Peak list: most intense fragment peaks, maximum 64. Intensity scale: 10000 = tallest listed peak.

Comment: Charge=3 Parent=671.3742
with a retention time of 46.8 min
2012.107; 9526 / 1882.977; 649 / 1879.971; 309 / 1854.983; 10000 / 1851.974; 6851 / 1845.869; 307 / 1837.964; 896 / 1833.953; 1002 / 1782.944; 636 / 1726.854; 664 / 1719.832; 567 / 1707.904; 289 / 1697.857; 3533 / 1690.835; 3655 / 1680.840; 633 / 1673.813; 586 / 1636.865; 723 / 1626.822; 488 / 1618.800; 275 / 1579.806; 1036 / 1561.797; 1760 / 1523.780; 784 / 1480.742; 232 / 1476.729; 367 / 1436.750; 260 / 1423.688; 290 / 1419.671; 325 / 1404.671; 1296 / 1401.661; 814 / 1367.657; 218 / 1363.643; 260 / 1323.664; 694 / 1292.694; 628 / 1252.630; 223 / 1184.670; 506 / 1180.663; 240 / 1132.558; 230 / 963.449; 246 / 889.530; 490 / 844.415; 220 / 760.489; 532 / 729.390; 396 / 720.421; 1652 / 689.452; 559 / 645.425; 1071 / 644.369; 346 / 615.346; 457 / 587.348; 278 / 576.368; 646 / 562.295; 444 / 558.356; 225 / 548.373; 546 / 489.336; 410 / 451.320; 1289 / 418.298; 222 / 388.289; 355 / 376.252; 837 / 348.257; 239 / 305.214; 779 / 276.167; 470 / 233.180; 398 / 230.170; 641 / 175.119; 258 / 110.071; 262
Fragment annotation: y1 = 451.32 | y4 = 720.42 | y7²⁺ = 562.30 | y8 = 1252.63 | y9 = 1323.66 | y10 = 1436.75 | y11 = 1523.78 | y12 = 1636.87 | b1 = 376.25 | b2 = 489.34 | b3 = 576.37 | b4 = 689.45 | b5 = 760.49 | b6 = 889.53 | b9 = 1292.69 | b12 = 1561.80 | b3-H2O = 558.36 | a1 = 348.26 | a3 = 548.37 | precursor = 2012.11 | tag ion = 305.21
Interpretation: [TMTpro]-ALSIAESC[Carbamidomethyl]RPGDK[TMTpro]
ID confidence: very strong
Formula: C73[13C]14H148N20[15N]4O27S
Calculated monoisotopic mass: 2011.1018 Da
Share of listed intensity explained: 35%
Species: Rattus norvegicus
Cleavage: one end was not made by the enzyme
Residues the ladder does not order: S7-R9, P10-D12

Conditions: In terms of species, the sample is from Rattus norvegicus. Conditions of this sample: material: hippocampus; time: aged (70 weeks old at start); tmt mix: ethanol gavage and water gavage rats; fraction: 6. Digestion of the proteins employed trypsin. The instrument in this experiment was Q Exactive HF.